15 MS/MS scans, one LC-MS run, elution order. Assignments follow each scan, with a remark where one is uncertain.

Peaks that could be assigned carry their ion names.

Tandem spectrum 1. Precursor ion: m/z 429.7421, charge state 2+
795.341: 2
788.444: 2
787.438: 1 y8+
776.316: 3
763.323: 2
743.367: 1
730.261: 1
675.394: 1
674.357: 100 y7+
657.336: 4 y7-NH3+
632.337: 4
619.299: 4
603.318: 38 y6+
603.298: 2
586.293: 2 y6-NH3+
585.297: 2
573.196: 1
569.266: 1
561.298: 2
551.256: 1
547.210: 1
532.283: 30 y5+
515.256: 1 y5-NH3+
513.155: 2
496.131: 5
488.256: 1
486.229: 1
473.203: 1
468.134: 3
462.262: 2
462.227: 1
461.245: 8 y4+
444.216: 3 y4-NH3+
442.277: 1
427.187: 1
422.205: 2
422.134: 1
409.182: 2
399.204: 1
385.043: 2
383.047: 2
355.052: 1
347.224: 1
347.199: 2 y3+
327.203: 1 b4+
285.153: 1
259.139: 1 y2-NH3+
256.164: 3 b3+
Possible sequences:
- ALAAANATR (confident, 99%)
Mods: none | Theoretical neutral mass: 857.4719 Da | Intensity explained: 75% | Protein match: N-succinylglutamate 5-semialdehyde dehydrogenase 2 (astD2, Q9A7W2) | Position in protein: 391-399

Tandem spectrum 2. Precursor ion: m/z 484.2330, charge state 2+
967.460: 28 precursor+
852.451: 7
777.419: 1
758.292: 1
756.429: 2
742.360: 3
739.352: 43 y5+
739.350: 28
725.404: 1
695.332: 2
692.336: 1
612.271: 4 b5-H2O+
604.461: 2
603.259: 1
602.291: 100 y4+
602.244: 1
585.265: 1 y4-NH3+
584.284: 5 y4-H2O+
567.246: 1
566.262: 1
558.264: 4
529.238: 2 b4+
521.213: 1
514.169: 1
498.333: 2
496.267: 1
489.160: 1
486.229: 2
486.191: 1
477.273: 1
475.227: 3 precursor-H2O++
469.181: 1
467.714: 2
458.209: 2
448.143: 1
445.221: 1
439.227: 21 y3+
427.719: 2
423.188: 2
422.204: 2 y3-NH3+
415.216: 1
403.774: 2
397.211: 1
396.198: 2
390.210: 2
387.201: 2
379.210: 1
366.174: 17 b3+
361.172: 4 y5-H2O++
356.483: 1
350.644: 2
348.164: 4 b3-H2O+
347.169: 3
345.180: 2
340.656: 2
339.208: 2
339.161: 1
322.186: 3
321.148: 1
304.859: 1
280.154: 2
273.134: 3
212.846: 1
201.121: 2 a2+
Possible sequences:
- DLHYTYR (confident, 98%)
Mods: none | Theoretical neutral mass: 966.4559 Da | Intensity explained: 67% | Protein match: UDP-N-acetylenolpyruvoylglucosamine reductase (murB, B8H085) | Position in protein: 166-172

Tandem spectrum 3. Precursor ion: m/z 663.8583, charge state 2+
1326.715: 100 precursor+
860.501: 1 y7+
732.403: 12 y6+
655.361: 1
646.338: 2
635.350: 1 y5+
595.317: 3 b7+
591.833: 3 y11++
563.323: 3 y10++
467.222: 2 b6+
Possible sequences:
- GSGPPAKPPTVYR (probable, 90%)
Mods: none | Theoretical neutral mass: 1325.7092 Da | Intensity explained: 98% | Protein match: Zinc uptake regulation protein (CCNA_00362, A0A0H3C4D3) | Position in protein: 68-80

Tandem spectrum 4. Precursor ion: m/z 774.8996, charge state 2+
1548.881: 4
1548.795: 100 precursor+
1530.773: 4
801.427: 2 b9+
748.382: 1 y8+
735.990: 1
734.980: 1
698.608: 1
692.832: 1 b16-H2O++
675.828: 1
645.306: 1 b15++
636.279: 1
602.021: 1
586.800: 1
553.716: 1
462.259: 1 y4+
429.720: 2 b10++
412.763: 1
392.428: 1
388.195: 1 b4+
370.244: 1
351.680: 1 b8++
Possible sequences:
- RSGSASGVVGSAADSLK (probable, 90%)
Mods: none | Theoretical neutral mass: 1547.7903 Da | Intensity explained: 84% | Protein match: PspA/IM30 family regulatory protein (CCNA_02447, A0A0H3CC43) | Position in protein: 157-173

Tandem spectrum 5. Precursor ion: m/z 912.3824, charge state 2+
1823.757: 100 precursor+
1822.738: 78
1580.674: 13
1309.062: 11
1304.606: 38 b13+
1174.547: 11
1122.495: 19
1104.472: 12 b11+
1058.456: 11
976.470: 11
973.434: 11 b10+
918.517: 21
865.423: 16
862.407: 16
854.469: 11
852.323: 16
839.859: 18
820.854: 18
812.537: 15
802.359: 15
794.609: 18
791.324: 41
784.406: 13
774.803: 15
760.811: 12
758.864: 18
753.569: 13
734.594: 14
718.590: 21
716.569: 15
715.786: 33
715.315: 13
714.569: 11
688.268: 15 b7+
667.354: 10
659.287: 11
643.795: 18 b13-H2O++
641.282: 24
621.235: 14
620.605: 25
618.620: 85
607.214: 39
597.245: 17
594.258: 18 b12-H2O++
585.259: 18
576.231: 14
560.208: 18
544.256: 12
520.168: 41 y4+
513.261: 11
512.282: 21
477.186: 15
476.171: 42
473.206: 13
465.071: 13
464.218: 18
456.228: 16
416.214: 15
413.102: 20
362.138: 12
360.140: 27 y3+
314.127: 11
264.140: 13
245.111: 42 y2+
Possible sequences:
- GGYHGDTLATMTVC[Carbamidomethyl]DPE (probable, 85%)
Mods: carbamidomethylation on C14 | Theoretical neutral mass: 1822.7502 Da | Intensity explained: 24% | Protein match: Adenosylmethionine-8-amino-7-oxononanoate aminotransferase (bioA, A0A0H3C742) | Position in protein: 144-160

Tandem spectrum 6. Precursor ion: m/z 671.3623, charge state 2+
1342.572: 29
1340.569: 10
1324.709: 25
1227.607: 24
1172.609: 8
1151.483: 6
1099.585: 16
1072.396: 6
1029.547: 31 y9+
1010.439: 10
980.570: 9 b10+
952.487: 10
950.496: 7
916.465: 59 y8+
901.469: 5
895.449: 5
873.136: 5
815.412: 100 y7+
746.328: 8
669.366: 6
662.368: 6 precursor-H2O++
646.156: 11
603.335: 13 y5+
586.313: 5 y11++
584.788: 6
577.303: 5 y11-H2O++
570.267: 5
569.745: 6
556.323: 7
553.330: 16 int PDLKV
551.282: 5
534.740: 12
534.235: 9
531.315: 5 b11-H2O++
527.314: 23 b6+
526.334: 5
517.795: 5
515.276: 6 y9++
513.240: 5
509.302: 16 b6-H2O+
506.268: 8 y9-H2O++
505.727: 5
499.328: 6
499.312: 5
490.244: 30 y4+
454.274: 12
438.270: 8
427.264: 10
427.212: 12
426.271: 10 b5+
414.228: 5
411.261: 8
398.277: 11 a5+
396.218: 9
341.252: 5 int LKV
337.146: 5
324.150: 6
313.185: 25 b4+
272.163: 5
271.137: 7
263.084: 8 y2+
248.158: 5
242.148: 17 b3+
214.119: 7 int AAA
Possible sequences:
- VAAALTPDLKVDE (confident, 99%)
Mods: none | Theoretical neutral mass: 1340.7187 Da | Intensity explained: 53% | Protein match: 3-isopropylmalate dehydrogenase (leuB, Q9ABN3) | Position in protein: 23-35

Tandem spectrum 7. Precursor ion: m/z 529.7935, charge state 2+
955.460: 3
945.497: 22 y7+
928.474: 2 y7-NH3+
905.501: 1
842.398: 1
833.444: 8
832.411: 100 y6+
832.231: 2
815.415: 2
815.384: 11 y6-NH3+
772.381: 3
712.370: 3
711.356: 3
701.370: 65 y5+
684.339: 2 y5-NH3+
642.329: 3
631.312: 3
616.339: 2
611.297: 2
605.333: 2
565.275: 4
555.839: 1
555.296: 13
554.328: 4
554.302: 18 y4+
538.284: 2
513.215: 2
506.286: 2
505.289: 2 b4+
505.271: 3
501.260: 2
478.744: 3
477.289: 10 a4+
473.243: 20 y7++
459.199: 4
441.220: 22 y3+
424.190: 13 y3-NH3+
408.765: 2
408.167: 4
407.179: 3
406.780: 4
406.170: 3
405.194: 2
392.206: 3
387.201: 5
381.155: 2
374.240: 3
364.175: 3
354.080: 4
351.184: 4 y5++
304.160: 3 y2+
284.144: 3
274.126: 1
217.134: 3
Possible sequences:
- LLMFIHER (confident, 99%)
Mods: none | Theoretical neutral mass: 1057.5743 Da | Intensity explained: 71% | Protein match: LexA repressor (lexA, Q9A724) | Position in protein: 9-16

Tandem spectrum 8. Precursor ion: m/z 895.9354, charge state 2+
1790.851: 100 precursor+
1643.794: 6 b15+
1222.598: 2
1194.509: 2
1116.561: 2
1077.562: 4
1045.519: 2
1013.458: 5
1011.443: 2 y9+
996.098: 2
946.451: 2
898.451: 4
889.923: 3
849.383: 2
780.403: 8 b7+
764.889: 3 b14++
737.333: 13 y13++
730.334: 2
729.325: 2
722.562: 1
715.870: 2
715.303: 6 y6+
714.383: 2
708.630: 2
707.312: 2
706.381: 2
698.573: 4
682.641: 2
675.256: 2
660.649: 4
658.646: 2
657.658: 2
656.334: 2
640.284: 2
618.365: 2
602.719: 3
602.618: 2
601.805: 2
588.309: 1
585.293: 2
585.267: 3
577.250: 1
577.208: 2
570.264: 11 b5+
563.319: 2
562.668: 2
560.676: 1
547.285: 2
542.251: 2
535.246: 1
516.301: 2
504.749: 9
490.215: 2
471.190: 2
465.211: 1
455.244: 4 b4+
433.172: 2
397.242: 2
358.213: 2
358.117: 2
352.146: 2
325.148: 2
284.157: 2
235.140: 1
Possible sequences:
- FAVHDPLPAQPHFADE (possible, 55%)

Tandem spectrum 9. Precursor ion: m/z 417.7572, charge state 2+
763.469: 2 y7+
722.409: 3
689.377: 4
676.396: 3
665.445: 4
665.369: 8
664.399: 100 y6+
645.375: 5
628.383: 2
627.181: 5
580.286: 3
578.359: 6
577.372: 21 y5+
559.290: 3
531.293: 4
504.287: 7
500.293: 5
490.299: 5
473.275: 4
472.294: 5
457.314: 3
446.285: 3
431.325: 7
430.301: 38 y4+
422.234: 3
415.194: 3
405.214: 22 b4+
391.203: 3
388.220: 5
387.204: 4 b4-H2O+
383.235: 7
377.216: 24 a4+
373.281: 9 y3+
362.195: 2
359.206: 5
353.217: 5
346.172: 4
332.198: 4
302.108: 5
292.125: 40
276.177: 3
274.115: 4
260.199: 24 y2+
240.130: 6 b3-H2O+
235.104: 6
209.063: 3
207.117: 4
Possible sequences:
- AVSFGLLK (confident, 99%)
Mods: none | Theoretical neutral mass: 833.5011 Da | Intensity explained: 56% | Protein match: Probable glycine dehydrogenase (decarboxylating) subunit 1 (gcvPA, B8H4V4) | Position in protein: 240-247

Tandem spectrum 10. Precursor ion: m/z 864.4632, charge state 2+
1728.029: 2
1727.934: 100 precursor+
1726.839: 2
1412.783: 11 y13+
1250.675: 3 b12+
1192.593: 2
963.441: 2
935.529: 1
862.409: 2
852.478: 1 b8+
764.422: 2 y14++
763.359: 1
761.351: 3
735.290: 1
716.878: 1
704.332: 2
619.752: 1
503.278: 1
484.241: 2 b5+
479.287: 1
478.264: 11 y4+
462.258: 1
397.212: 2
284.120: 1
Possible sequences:
- SLDPAIVRPVSDPFSK (likely, 80%)

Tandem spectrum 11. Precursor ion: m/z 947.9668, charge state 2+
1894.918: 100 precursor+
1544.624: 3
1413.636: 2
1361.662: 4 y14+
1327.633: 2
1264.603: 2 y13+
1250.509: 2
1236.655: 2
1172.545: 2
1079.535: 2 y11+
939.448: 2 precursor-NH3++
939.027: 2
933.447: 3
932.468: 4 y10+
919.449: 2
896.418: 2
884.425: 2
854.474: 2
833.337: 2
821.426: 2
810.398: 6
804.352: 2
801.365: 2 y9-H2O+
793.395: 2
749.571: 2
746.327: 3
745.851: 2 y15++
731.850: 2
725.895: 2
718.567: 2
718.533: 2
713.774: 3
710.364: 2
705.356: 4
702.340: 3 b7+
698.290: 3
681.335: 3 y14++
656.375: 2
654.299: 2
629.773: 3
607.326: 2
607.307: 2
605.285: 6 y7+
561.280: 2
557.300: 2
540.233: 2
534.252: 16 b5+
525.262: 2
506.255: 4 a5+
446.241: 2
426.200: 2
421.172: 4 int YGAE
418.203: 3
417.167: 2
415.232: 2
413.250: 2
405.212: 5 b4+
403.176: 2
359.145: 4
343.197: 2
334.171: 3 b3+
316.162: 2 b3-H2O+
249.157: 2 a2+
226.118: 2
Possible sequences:
- LYGAEPANFLDVGGGASKE (probable, 90%)
Mods: none | Theoretical neutral mass: 1893.9109 Da | Intensity explained: 63% | Protein match: Succinate--CoA ligase [ADP-forming] subunit beta (sucC, B8GYZ1) | Position in protein: 288-306

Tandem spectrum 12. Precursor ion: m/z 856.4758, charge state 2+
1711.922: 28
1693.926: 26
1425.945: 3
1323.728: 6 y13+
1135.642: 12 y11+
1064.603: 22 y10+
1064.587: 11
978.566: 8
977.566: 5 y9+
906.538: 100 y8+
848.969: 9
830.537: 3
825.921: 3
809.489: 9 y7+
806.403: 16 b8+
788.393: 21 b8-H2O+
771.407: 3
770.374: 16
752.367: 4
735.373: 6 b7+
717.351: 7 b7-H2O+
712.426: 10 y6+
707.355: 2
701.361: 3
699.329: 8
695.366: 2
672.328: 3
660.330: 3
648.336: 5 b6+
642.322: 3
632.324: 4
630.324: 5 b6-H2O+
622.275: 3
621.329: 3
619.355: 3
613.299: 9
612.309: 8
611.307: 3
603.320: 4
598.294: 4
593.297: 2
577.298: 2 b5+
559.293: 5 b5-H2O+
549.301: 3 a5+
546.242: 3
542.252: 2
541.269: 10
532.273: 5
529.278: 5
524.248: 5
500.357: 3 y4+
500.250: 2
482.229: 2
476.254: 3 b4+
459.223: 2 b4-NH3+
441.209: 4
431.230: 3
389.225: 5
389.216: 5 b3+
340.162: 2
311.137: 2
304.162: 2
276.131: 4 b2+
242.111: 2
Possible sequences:
- QFLSTASAPPPDLIVR (confident, 99%)
Mods: none | Theoretical neutral mass: 1710.9305 Da | Intensity explained: 51% | Protein match: Isoprenyl transferase (uppS, Q9A707) | Position in protein: 183-198

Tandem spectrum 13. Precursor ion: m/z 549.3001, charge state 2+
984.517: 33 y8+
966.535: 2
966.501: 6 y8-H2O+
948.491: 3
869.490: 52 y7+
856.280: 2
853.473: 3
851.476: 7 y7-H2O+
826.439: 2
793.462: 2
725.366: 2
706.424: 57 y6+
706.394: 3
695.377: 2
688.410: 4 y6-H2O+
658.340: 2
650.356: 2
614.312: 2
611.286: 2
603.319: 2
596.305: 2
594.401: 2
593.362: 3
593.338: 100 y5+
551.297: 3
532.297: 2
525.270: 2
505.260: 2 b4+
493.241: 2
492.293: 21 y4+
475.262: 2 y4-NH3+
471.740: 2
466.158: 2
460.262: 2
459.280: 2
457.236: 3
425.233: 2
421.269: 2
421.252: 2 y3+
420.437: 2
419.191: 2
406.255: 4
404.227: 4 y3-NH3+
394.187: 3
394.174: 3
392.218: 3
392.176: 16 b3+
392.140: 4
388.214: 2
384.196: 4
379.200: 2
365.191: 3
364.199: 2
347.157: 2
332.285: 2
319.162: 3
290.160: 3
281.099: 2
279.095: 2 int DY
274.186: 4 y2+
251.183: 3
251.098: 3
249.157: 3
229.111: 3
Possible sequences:
- IDYLTAFVR (confident, 99%)
Mods: none | Theoretical neutral mass: 1096.5917 Da | Intensity explained: 73% | Protein match: S-layer protein (rsaA, P35828) | Position in protein: 169-177

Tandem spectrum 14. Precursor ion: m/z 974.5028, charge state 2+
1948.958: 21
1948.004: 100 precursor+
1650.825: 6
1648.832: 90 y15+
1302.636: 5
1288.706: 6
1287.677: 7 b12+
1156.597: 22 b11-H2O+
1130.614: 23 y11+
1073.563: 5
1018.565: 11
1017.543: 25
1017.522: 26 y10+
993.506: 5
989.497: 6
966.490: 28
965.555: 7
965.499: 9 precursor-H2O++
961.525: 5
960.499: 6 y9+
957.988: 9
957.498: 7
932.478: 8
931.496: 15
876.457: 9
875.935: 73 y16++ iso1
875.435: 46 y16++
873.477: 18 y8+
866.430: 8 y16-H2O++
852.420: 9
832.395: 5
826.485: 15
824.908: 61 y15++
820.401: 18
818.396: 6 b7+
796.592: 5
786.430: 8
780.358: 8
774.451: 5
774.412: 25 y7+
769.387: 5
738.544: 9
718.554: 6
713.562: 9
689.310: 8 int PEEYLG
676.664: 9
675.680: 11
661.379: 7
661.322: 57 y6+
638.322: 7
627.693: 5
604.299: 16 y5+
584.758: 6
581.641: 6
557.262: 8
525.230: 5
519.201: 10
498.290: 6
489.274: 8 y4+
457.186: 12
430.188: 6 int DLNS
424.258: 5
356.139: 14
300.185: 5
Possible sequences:
- VVTPEEYLGSVIGDLNSR (confident, 99%)
Mods: none | Theoretical neutral mass: 1946.9949 Da | Intensity explained: 61% | Protein match: Elongation factor G (fusA, B8H414) | Position in protein: 610-627

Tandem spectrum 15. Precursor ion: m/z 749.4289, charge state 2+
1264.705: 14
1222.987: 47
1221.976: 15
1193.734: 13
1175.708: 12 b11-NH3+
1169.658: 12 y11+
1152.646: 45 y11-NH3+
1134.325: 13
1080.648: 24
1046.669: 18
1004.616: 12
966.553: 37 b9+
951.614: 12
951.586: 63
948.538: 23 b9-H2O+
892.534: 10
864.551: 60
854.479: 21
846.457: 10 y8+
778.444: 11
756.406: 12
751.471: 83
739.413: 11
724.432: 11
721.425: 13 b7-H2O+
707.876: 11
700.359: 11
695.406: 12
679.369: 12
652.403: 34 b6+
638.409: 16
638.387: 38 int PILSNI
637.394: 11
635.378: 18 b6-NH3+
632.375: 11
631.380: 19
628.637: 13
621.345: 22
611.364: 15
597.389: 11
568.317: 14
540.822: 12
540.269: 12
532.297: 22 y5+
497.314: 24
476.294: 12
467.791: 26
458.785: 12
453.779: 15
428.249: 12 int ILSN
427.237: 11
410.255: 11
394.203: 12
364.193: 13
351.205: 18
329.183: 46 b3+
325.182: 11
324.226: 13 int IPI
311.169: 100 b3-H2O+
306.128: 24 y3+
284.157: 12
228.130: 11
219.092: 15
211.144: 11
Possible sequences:
- NTIPILSNILLSAE (possible, 60%)

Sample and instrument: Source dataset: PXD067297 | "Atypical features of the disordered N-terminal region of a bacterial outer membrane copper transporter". Material from Caulobacter vibrioides NA1000 was analysed. The sample: strain: NA1000; medium: PYE. The proteins underwent trypsin digestion. The mass spectrometer used for acquisition was timsTOF Pro.